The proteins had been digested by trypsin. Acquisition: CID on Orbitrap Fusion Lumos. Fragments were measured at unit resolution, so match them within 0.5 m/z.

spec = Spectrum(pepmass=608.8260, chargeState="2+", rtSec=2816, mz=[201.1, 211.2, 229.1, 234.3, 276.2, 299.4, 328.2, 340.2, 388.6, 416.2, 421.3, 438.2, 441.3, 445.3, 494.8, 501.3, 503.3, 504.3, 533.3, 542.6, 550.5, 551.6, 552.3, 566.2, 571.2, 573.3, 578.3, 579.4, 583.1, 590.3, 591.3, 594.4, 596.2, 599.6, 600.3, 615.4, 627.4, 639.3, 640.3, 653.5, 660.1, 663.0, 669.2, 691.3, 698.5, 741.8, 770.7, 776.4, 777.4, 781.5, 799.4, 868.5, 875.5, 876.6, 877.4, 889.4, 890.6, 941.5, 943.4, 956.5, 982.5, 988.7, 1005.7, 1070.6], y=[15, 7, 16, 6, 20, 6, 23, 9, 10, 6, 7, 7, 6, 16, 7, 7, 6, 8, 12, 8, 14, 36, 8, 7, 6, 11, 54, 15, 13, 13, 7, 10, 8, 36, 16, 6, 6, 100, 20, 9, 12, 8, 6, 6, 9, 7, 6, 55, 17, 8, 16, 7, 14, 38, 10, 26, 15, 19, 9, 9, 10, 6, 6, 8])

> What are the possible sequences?
DLVIHPHETR (99%)

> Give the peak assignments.
- a2, 201.1
- b2-H2O, 211.2
- b2, 229.1
- y2, 276.2
- b3, 328.2
- y6 2+, 388.6
- b4, 441.3
- y7 2+, 445.3
- y8 2+, 494.8
- y9 2+, 551.6
- b5, 578.3
- b5 13C, 579.4
- precursor-H2O 2+, 599.6
- y5, 639.3
- y5 13C, 640.3
- y6, 776.4
- y6 13C, 777.4
- y7, 889.4
- y7 13C, 890.6
- b8, 941.5

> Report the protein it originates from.
Methylmalonyl-CoA carboxyltransferase (L860_02250, A0A9X5LUY7), residues 489 to 498; the same sequence is also encoded elsewhere (other genes: 1).

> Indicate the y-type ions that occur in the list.
y2, y5, y6, y7, y8 and y9.

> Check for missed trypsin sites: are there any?
No missed cleavages.

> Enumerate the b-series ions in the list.
b2, b3, b4, b5 and b8.